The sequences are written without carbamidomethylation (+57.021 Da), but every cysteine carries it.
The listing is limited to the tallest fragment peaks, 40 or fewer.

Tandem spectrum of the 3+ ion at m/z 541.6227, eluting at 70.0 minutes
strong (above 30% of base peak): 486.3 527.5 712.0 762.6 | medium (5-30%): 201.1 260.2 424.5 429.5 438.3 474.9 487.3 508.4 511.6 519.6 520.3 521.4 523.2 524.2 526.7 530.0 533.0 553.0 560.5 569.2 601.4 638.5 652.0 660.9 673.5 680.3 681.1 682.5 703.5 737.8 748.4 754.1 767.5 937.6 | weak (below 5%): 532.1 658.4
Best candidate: VTFK[+43.0058]REAFDPEIK
How sure: more likely than not
Observed mass: 1621.846 Da
Labelled peaks:
m/z 260.2: y2 +IK
m/z 486.3: y4 +PE
m/z 601.4: y5 +D
m/z 748.4: y6 +F
m/z 474.9: y8^2+ +EA
m/z 553.0: y9^2+ +R
m/z 638.5: y10^2+ +K[+43.0058]
m/z 712.0: y11^2+ +F
m/z 762.6: y12^2+ +T
m/z 201.1: b2 +VT
m/z 438.3: b7^2+
m/z 511.6: b8^2+ +F
m/z 569.2: b9^2+ +D
m/z 682.5: b11^2+ +PE
m/z 658.4: b5-17
m/z 560.5: b9-18^2+
m/z 673.5: b11-18^2+
m/z 487.3: y4 isotope

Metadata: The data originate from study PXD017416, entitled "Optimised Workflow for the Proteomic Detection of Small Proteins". Species sampled: Bacillus subtilis subsp. subtilis str. 168. Sample conditions: strain: 168 trp+; material: cells; extract: Lys-C digest; method: LTQ Orbitrap Elite, CID. Ion dissociation was performed by CID. Fragments were measured at unit resolution, so match them within 0.5 m/z.